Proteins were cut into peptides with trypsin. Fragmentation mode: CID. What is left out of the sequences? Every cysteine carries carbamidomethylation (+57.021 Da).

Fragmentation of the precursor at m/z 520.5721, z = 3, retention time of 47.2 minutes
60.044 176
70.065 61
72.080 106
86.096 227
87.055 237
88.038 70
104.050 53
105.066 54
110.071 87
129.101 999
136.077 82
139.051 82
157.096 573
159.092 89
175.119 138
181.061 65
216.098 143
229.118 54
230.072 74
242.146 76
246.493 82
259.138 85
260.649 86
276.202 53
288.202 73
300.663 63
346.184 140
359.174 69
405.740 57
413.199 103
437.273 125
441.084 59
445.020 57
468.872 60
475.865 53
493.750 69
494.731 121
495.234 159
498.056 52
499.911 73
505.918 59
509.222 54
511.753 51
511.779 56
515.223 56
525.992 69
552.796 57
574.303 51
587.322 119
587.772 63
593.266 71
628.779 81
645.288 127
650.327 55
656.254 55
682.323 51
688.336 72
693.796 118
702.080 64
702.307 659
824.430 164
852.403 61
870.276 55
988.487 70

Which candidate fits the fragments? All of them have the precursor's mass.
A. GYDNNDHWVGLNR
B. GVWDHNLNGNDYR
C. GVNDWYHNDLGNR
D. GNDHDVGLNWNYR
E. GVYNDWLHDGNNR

C; GVNDWYHNDLGNR. Matched b and y ions stand at 1 for A, 3 for B, 10 for C, 1 for D and 4 for E.

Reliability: confident
What each peak is: y1 at 175.119, y3 at 346.184, y5 at 574.303, y6 at 688.336, y7²⁺ at 413.199, y8²⁺ at 494.731, y9²⁺ at 587.772, y10²⁺ at 645.288, y11²⁺ at 702.307, b2 at 157.096, y11-NH3²⁺ at 693.796, a2 at 129.101, internal-DL at 229.118, internal-VNDW at 515.223, Imm-V at 72.080, Imm-L/I at 86.096, Imm-N at 87.055, Imm-D at 88.038, Imm-H at 110.071, Imm-Y at 136.077, Imm-W at 159.092